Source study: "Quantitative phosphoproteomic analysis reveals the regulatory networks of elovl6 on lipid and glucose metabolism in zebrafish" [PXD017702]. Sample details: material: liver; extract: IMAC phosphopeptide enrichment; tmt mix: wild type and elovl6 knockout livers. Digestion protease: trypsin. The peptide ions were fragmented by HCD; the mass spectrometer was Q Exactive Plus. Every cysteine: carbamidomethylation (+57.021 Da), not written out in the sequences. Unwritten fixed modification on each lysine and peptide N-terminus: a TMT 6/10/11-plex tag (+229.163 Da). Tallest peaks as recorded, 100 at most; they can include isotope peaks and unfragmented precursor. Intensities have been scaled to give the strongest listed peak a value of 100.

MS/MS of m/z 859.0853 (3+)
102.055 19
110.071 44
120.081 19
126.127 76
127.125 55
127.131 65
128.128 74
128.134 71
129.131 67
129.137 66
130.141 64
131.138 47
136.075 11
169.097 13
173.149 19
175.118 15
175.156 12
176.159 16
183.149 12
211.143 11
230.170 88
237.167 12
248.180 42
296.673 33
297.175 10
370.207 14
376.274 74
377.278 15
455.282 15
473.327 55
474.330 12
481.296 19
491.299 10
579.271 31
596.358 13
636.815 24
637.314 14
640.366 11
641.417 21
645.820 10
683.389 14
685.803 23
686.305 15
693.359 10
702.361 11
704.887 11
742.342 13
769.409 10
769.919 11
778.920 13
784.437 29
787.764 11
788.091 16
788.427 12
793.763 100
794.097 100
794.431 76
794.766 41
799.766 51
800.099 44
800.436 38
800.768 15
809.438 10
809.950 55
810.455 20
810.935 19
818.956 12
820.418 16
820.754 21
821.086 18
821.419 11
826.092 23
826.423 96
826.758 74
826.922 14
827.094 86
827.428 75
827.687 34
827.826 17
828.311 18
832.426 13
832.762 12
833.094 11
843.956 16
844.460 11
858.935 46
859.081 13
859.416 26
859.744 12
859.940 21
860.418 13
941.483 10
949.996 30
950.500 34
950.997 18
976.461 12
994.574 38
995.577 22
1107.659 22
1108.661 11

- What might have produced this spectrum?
  S[+79.9663]VT[+79.9663]PDRNGHDLPITSGYK (very high, 99%)

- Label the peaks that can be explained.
  110.071 is H immonium | 126.127 is reporter ion | 127.125 is reporter ion | 127.131 is reporter ion | 128.128 is reporter ion | 128.134 is reporter ion | 129.131 is reporter ion | 129.137 is reporter ion | 130.141 is reporter ion | 131.138 is reporter ion | 136.075 is Y immonium | 230.170 is intact tag | 376.274 is y1 | 377.278 is y1 iso1 | 579.271 is b3-H3PO4 | 596.358 is y3 | 683.389 is y4 | 685.803 is b10-H3PO4++ | 686.305 is b10-H3PO4++ iso1 | 742.342 is b11-H3PO4++ | 784.437 is y5 | 826.423 is precursor-H3PO4+++ | 826.758 is precursor-H3PO4+++ iso1 | 827.094 is precursor-H3PO4+++ iso2 | 827.428 is precursor-H3PO4+++ iso3 | 843.956 is y13++ | 844.460 is y13++ iso1 | 859.081 is precursor+++ | 859.416 is precursor+++ iso1 | 859.744 is precursor+++ iso2 | 941.483 is y15-NH3++ | 949.996 is y15++ | 950.500 is y15++ iso1 | 950.997 is y15++ iso2 | 994.574 is y7 | 995.577 is y7 iso1 | 1107.659 is y8 | 1108.661 is y8 iso1

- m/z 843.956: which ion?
  m/z 843.956 corresponds to y13++, i.e. the last 13 residues (RNGHDLPITSGYK), charge 2+.

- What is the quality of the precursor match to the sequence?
  m/z (calc) = 859.0835; error = +2.1 ppm.

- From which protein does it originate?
  Tight junction protein 3 (tjp3, A0A8M2BHQ8), residues 141 to 158.